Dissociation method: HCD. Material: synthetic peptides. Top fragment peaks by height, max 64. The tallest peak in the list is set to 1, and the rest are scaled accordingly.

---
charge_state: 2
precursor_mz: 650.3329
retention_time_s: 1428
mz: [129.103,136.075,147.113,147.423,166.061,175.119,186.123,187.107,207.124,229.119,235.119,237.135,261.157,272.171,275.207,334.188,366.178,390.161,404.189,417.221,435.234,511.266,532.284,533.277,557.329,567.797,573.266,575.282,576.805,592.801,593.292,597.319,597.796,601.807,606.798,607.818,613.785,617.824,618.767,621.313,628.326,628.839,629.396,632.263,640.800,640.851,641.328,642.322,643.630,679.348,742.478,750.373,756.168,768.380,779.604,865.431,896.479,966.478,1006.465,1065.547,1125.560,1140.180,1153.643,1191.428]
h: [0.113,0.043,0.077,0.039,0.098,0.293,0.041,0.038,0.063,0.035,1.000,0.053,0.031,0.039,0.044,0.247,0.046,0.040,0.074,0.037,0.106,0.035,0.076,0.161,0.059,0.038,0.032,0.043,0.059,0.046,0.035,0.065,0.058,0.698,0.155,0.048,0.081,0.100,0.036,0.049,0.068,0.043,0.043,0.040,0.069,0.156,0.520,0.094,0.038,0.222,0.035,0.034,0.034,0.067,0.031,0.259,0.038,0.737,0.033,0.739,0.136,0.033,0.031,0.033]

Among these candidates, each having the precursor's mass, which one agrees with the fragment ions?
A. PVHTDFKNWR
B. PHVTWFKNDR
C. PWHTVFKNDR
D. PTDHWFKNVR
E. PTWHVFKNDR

B fits best.

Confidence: confident
Marked peaks: y1+ at 175.119, a2+ at 207.124, b2+ at 235.119, internal HV at 237.135, b3+ at 334.188, y3+ at 404.189, b4-H2O+ at 417.221, b4+ at 435.234, y4+ at 532.284, y8++ at 533.277, y9-H2O++ at 592.801, y9-NH3++ at 593.292, y9++ at 601.807, b5+ at 621.313, p-H2O++ at 641.328, y5+ at 679.348, b6-H2O+ at 750.373, b6+ at 768.380, y6+ at 865.431, b7+ at 896.479, y7+ at 966.478, y8+ at 1065.547